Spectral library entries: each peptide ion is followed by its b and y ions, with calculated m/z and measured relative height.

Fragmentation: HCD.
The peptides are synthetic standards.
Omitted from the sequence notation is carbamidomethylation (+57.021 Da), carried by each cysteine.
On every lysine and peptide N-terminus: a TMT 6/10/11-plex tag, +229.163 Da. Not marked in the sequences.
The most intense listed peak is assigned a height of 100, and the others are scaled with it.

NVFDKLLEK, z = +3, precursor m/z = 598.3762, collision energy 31
    m_z 344.213 h 11 annotation b1
    m_z 376.276 h 11 annotation y1
    m_z 443.282 h 10 annotation b2
    m_z 505.318 h 11 annotation y2
    m_z 531.821 h 10 annotation b5^2
    m_z 544.876 h 100 annotation y5^2
    m_z 588.363 h 16 annotation b6^2
    m_z 590.350 h 3 annotation b3
    m_z 602.389 h 4 annotation y6^2
    m_z 618.402 h 13 annotation y3
    m_z 644.905 h 14 annotation b7^2
    m_z 675.924 h 16 annotation y7^2
    m_z 705.377 h 52 annotation b4
    m_z 709.426 h 11 annotation b8^2
    m_z 725.458 h 15 annotation y8^2
    m_z 731.486 h 4 annotation y4

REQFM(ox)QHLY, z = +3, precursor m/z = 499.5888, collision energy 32
    m_z 182.081 h 15 annotation y1
    m_z 295.165 h 13 annotation y2
    m_z 322.190 h 1 annotation b3^2
    m_z 395.724 h 3 annotation b4^2
    m_z 432.224 h 2 annotation y3
    m_z 469.242 h 13 annotation b5^2
    m_z 515.314 h 2 annotation b2
    m_z 533.271 h 52 annotation b6^2
    m_z 601.801 h 100 annotation b7^2
    m_z 658.343 h 3 annotation b8^2
    m_z 707.318 h 2 annotation y5
    m_z 790.441 h 1 annotation b4
    m_z 937.476 h 3 annotation b5
    m_z 1065.535 h 9 annotation b6

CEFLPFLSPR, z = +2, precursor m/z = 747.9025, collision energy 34
    m_z 175.119 h 17 annotation y1
    m_z 272.172 h 18 annotation y2
    m_z 359.204 h 10 annotation y3
    m_z 390.201 h 30 annotation b1
    m_z 472.288 h 5 annotation y4
    m_z 519.243 h 36 annotation b2
    m_z 619.356 h 2 annotation y5
    m_z 666.312 h 57 annotation b3
    m_z 716.409 h 44 annotation y6
    m_z 779.396 h 100 annotation b4
    m_z 829.493 h 14 annotation y7
    m_z 876.449 h 5 annotation b5
    m_z 976.561 h 29 annotation y8
    m_z 1023.517 h 36 annotation b6
    m_z 1105.604 h 22 annotation y9
    m_z 1136.601 h 13 annotation b7
    m_z 1223.633 h 11 annotation b8

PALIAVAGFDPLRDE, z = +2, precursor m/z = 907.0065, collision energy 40
    m_z 327.223 h 1 annotation b1
    m_z 398.260 h 33 annotation b2
    m_z 419.188 h 4 annotation y3
    m_z 511.344 h 35 annotation b3
    m_z 532.273 h 1 annotation y4
    m_z 624.428 h 21 annotation b4
    m_z 629.325 h 100 annotation y5
    m_z 695.465 h 21 annotation b5
    m_z 794.534 h 8 annotation b6
    m_z 865.571 h 3 annotation b7
    m_z 922.592 h 2 annotation b8
    m_z 1019.479 h 1 annotation y9
    m_z 1118.548 h 1 annotation y10
    m_z 1184.688 h 4 annotation b10
    m_z 1189.585 h 2 annotation y11
    m_z 1302.669 h 2 annotation y12

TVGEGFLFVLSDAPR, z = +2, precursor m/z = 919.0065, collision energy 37
    m_z 175.119 h 19 annotation y1
    m_z 272.172 h 17 annotation y2
    m_z 331.218 h 40 annotation b1
    m_z 343.209 h 100 annotation y3
    m_z 430.286 h 19 annotation b2
    m_z 458.236 h 4 annotation y4
    m_z 487.308 h 9 annotation b3
    m_z 545.268 h 5 annotation y5
    m_z 616.350 h 16 annotation b4
    m_z 658.352 h 5 annotation y6
    m_z 673.372 h 11 annotation b5
    m_z 757.420 h 5 annotation y7
    m_z 820.440 h 21 annotation b6
    m_z 904.489 h 7 annotation y8
    m_z 933.524 h 21 annotation b7
    m_z 1017.573 h 4 annotation y9
    m_z 1080.593 h 16 annotation b8
    m_z 1164.641 h 3 annotation y10
    m_z 1179.661 h 9 annotation b9
    m_z 1221.663 h 9 annotation y11
    m_z 1292.745 h 3 annotation b10
    m_z 1350.705 h 3 annotation y12
    m_z 1407.727 h 11 annotation y13
    m_z 1494.804 h 8 annotation b12
    m_z 1506.795 h 7 annotation y14
    m_z 1662.894 h 3 annotation b14

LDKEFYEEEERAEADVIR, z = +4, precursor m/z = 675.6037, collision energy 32
    m_z 175.119 h 33 annotation y1
    m_z 288.203 h 2 annotation y2
    m_z 343.254 h 3 annotation b1
    m_z 387.271 h 41 annotation y3
    m_z 408.273 h 4 annotation b3^2
    m_z 458.281 h 13 annotation b2
    m_z 465.262 h 14 annotation y8^2
    m_z 472.794 h 11 annotation b4^2
    m_z 502.298 h 3 annotation y4
    m_z 529.783 h 74 annotation y9^2
    m_z 546.329 h 9 annotation b5^2
    m_z 573.336 h 9 annotation y5
    m_z 594.304 h 17 annotation y10^2
    m_z 627.860 h 8 annotation b6^2
    m_z 643.000 h 9 annotation b11^3
    m_z 658.826 h 17 annotation y11^2
    m_z 666.679 h 1 annotation b12^3
    m_z 692.382 h 26 annotation b7^2
    m_z 702.378 h 6 annotation y6
    m_z 709.693 h 8 annotation b13^3
    m_z 723.347 h 2 annotation y12^2
    m_z 733.372 h 2 annotation b14^3
    m_z 748.044 h 27 annotation y16^3
    m_z 756.903 h 29 annotation b8^2
    m_z 771.714 h 100 annotation b15^3
    m_z 773.415 h 11 annotation y7
    m_z 786.387 h 6 annotation y17^3
    m_z 804.737 h 29 annotation b16^3
    m_z 804.879 h 3 annotation y13^2
    m_z 821.424 h 51 annotation b9^2
    m_z 842.432 h 19 annotation b17^3
    m_z 878.413 h 5 annotation y14^2
    m_z 885.946 h 8 annotation b10^2
    m_z 1157.068 h 5 annotation b15^2
    m_z 1206.602 h 6 annotation b16^2